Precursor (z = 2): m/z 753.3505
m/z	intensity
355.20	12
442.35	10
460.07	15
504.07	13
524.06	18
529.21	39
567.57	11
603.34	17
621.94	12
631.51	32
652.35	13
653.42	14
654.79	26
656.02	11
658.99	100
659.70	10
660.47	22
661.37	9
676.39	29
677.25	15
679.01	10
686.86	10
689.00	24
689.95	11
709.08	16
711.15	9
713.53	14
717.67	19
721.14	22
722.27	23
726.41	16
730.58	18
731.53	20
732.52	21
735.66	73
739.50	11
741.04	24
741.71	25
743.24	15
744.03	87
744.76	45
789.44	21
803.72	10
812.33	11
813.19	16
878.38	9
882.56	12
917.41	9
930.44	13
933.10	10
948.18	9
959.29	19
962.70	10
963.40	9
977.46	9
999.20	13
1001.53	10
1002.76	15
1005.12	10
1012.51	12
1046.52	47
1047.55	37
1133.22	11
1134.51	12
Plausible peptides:
1) EDQSPC[Carbamidomethyl]IFGPVEK, 99%
Modified residues: carbamidomethylation on C6
Chemical formula: C65H100N16O23S
Precursor error: -0.2 ppm
Matched intensity: 31%
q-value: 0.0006
Species: Ceratopteris richardii
Residues the ladder does not order: Q3-S4, P5-C6, G9-K13
Interpreted peaks: 529.21 y5 | 676.39 y6 +F | 789.44 y7 +I | 1046.52 y9 +PC[Carbamidomethyl] | 631.51 y11^2+ +QS | 689.00 y12^2+ +D | 460.07 b4 | 977.46 b8 | 355.20 b3-18 | 812.33 b7-18 | 959.29 b8-18 | 744.03 precursor-18^2+ | 677.25 y6 iso1 | 1047.55 y9 iso1

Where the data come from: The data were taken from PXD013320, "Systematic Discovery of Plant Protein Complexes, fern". Derived from Ceratopteris richardii. Experimental condition: run type: fraction series; material: frond extract; extract: native extract, size exclusion chromatography. Digestion: trypsin. The experiment used Orbitrap Fusion as its mass spectrometer. Fragment masses are of low resolution, good to about 0.5 m/z.